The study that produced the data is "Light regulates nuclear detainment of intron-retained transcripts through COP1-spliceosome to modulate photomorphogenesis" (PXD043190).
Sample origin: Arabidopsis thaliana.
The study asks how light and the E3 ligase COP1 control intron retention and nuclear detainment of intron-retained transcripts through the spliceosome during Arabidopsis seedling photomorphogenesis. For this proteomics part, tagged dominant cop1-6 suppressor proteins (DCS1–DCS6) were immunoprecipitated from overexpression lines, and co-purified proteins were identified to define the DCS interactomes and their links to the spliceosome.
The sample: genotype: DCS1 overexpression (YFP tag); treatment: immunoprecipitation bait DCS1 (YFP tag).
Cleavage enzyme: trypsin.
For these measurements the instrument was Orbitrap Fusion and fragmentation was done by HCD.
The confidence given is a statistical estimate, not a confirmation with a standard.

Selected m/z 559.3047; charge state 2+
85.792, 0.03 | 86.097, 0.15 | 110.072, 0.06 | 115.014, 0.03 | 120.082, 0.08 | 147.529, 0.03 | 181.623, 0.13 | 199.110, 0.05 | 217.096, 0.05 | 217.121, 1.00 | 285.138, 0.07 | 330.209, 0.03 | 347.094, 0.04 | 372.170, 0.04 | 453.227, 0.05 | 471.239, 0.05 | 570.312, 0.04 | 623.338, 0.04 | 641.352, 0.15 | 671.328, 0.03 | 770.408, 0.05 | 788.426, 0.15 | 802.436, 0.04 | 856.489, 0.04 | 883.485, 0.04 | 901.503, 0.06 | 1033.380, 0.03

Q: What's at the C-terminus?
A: T, that is, threonine.

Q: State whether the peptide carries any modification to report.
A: No reportable modification.

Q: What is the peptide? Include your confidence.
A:
1. FHSVVAFLPT (confidence 99%)

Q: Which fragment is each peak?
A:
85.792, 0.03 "unknown" | 86.097, 0.15 "immonium L/I" | 110.072, 0.06 "immonium H" | 115.014, 0.03 "unknown" | 120.082, 0.08 "immonium F" | 147.529, 0.03 "unknown" | 181.623, 0.13 "unknown" | 199.110, 0.05 "y2-H2O" | 217.096, 0.05 "unknown" | 217.121, 1.00 "y2" | 285.138, 0.07 "b2" | 330.209, 0.03 "y3" | 347.094, 0.04 "unknown" | 372.170, 0.04 "b3" | 453.227, 0.05 "b4-H2O" | 471.239, 0.05 "b4" | 570.312, 0.04 "b5" | 623.338, 0.04 "b6-H2O" | 641.352, 0.15 "b6" | 671.328, 0.03 "unknown" | 770.408, 0.05 "b7-H2O" | 788.426, 0.15 "b7" | 802.436, 0.04 "unknown" | 856.489, 0.04 "unknown" | 883.485, 0.04 "b8-H2O" | 901.503, 0.06 "b8" | 1033.380, 0.03 "unknown"